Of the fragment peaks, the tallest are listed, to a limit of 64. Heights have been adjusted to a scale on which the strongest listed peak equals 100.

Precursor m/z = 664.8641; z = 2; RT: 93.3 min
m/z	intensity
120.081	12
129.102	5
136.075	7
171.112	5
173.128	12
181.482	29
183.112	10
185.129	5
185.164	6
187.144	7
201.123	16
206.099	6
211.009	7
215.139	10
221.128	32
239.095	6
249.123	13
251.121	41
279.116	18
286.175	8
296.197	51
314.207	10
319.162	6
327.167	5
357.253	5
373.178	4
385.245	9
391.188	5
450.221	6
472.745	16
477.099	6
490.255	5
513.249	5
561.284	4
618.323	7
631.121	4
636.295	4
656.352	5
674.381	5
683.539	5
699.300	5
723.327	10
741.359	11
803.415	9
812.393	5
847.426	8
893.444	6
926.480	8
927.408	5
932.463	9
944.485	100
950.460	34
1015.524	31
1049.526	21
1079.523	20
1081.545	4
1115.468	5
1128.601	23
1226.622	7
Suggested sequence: VTLAPTQWLDGK [almost certain]
Formula: C61H97N15O18
Mass error: +0.0 ppm
Bonds covered: 6 of 11
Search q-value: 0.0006
Protein's organism: Homo sapiens
Neutral mass: 1327.714 Da
Termini: one end was not made by the enzyme
Order taken from the database: V1-T2, T6-Q7, W8-L9, D10-K12
Matched peaks: 319.162 [y(3)]; 618.323 [y(5)]; 847.426 [y(7)]; 944.485 [y(8)]; 472.745 [y(8) 2+]; 1015.524 [y(9)]; 1128.601 [y(10)]; 201.123 [b(2)]; 314.207 [b(3)]; 385.245 [b(4)]; 129.102 [y(1)-H2O]; 926.480 [y(8)-H2O]; 183.112 [b(2)-H2O]; 296.197 [b(3)-H2O]; 173.128 [a(2)]; 656.352 [precursor-NH3 2+]; 185.129 [internal LA]; 187.144 [internal TL-CO]; 215.139 [internal TL]; 286.175 [internal TLA]; 327.167 [internal PTQ]; 513.249 [internal PTQW]; 741.359 [internal PTQWLD]

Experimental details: Sample organism: Homo sapiens. Experimental condition: strain: HEK293T; material: cells; genotype: overexpression of FLAG-tagged LARS; extract: anti-FLAG affinity purification, in-gel digest of LARS band. Proteins were digested with trypsin. Instrument of acquisition: Orbitrap Eclipse.